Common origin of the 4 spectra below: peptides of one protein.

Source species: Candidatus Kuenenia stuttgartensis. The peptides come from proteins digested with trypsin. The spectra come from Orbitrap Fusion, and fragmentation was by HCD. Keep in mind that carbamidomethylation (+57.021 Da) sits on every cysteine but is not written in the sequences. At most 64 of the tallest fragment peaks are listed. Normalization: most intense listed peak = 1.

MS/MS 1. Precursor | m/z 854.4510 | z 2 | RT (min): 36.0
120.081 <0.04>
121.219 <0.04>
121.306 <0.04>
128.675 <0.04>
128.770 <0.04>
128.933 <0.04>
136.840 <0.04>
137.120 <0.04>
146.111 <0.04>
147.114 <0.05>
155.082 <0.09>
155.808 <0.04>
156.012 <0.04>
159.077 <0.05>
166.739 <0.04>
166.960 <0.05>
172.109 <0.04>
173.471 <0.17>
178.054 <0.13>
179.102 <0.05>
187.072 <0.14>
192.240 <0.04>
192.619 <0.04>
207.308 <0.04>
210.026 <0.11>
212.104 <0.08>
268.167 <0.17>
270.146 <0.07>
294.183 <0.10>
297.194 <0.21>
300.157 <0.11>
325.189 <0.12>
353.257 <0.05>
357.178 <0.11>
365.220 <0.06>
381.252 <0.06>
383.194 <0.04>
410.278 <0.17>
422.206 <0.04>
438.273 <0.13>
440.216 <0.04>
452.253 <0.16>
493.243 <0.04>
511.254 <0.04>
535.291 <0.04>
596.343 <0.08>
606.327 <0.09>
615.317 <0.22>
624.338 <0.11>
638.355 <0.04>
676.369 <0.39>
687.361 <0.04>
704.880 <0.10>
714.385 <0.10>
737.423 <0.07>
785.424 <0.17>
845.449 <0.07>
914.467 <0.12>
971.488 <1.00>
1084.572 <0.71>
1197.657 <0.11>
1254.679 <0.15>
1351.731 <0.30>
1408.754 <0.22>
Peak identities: {"y1": 147.114, "y2": 294.183, "y3": 365.220, "y4": 452.253, "y5": 615.317, "y6": 714.385, "y7": 785.424, "y8": 914.467, "y9": 971.488, "y10": 1084.572, "y11": 1197.657, "y12": 1254.679, "y13": 1351.731, "y13 2+": 676.369, "y14": 1408.754, "y14 2+": 704.880, "b2": 187.072, "b3": 300.157, "b4": 357.178, "b6": 511.254, "b7": 624.338, "b8": 737.423, "b6-H2O": 493.243, "b7-H2O": 606.327, "a2": 159.077, "a7": 596.343, "prec-H2O 2+": 845.449, "int GP": 155.082, "int GPG": 212.104, "int LGP": 268.167, "int LGPG": 325.189, "int PGLL": 381.252, "int PGLLG": 438.273, "immonium F": 120.081}
Best hit: DALGPGLLGEAVYSAFK
Match confidence: high

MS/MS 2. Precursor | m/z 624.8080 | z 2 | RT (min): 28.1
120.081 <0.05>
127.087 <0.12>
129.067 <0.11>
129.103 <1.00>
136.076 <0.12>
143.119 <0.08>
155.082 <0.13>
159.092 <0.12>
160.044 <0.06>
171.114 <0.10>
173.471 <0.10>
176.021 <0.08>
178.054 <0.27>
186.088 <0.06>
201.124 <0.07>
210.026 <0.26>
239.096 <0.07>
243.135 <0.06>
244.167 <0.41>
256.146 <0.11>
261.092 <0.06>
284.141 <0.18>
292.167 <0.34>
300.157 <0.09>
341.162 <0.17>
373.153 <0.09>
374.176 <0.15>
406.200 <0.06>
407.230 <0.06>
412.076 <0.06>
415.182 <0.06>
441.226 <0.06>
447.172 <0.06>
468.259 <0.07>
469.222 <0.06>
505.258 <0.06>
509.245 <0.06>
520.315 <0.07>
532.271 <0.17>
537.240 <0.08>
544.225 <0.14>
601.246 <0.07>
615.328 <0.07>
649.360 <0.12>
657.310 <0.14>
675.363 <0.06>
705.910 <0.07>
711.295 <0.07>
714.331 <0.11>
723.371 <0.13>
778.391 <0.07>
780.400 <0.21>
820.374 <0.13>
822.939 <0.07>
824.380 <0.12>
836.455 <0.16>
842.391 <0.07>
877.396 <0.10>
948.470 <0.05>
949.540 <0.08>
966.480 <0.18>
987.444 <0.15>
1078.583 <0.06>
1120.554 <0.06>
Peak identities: {"y2": 244.167, "y3": 407.230, "y4": 520.315, "y5": 649.360, "y6": 780.400, "y7": 966.480, "y8 2+": 532.271, "y9": 1120.554, "b2": 129.067, "b3": 186.088, "b5": 469.222, "b8": 842.391, "y7-H2O": 948.470, "b7-H2O": 711.295, "b8-H2O": 824.380, "b9-H2O": 987.444, "a5": 441.226, "int GPW": 341.162, "int MEL": 374.176, "int ELY": 406.200, "int PWM": 415.182, "int WME": 447.172, "int MELY": 537.240, "int PWME": 544.225, "int PWMEL": 657.310, "int PWMELY": 820.374, "immonium Y": 136.076, "immonium W": 159.092}
Best hit: GAGPWMELYKP
Match confidence: high

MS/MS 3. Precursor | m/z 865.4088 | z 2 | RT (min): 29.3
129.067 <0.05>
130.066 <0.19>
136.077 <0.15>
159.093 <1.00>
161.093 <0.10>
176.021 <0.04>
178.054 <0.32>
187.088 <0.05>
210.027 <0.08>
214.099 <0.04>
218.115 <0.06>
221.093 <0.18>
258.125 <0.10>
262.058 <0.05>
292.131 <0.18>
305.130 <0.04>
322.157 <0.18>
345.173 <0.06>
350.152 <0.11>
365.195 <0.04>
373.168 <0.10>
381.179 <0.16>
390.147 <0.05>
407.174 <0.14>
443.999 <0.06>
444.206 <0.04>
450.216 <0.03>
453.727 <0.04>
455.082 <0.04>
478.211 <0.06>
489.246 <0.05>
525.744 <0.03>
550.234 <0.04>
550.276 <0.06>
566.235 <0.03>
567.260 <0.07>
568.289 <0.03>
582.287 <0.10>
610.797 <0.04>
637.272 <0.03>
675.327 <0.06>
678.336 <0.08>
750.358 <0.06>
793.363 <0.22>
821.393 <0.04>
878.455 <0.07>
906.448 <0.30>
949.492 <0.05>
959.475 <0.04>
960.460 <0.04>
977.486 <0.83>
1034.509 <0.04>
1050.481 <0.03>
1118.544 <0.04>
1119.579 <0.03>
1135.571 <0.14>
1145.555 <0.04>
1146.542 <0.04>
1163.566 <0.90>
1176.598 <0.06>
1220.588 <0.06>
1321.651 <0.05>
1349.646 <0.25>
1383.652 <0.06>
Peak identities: {"y2": 161.093, "y3": 218.115, "y4": 381.179, "y5": 567.260, "b4": 365.195, "b6": 550.276, "b7": 678.336, "b8": 793.363, "b9": 906.448, "b9 2+": 453.727, "b10": 977.486, "b10 2+": 489.246, "b11": 1163.566, "b11 2+": 582.287, "b12": 1349.646, "b12 2+": 675.327, "b10-H2O": 959.475, "b10-NH3": 960.460, "b11-H2O": 1145.555, "b11-NH3": 1146.542, "a9": 878.455, "a10": 949.492, "a11": 1135.571, "a12": 1321.651, "int GA": 129.067, "int YG": 221.093, "int AW": 258.125, "int YGA": 292.131, "int WY-CO": 322.157, "int WW-CO": 345.173, "int WY": 350.152, "int WW": 373.168, "int WYG": 407.174, "int AWW": 444.206, "int WYGA": 478.211, "immonium Y": 136.077, "immonium W": 159.093}
Best hit: GVAHGQQDIAWWYGAA
Match confidence: high

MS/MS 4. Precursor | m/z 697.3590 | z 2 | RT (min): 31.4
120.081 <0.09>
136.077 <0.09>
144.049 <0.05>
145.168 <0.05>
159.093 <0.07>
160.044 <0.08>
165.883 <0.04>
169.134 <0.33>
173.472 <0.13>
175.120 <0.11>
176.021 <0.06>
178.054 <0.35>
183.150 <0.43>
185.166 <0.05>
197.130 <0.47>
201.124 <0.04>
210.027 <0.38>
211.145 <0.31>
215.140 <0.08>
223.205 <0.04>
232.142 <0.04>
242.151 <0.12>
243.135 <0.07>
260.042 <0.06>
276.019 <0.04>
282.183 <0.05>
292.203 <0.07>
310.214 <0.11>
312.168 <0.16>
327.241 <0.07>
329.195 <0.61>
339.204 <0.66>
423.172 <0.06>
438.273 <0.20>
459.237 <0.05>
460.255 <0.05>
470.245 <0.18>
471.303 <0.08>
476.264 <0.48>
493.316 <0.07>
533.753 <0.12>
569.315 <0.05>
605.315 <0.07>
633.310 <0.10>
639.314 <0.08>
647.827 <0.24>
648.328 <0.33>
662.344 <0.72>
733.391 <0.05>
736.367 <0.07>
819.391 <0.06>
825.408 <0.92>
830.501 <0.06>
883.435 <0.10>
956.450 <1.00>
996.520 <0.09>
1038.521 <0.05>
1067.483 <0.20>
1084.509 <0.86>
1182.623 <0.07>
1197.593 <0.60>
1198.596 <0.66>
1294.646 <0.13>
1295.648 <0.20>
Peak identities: {"y1": 175.120, "y2": 232.142, "y3": 329.195, "y4": 476.264, "y5": 662.344, "y6": 825.408, "y7": 956.450, "y8": 1084.509, "y9": 1197.593, "y10": 1294.646, "y10 2+": 647.827, "b2": 197.130, "b3": 310.214, "b4": 438.273, "b5": 569.315, "y3-NH3": 312.168, "y4-NH3": 459.237, "y8-NH3": 1067.483, "y10-NH3 2+": 639.314, "b3-H2O": 292.203, "a2": 169.134, "int PL-CO": 183.150, "int PL": 211.145, "int LQ": 242.151, "int PLQ": 339.204, "int QMY": 423.172, "int PLQM": 470.245, "int PLQMY": 633.310, "int PLQMYW": 819.391, "immonium F": 120.081, "immonium Y": 136.077, "immonium W": 159.093, "y10 2+ M+1": 648.328, "y9 M+1": 1198.596}
Best hit: VPLQMYWFPGR
Match confidence: high

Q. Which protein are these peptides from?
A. Putative hydroxylamine oxidoreductase hao (hao, Q1Q5N7, Kuenenia stuttgartiensis).

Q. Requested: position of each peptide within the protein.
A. GAGPWMELYKP (68-78), VPLQMYWFPGR (79-89), DALGPGLLGEAVYSAFK (442-458), GVAHGQQDIAWWYGAA (505-520).

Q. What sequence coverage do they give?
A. Coverage = 55/584 residues = 9%.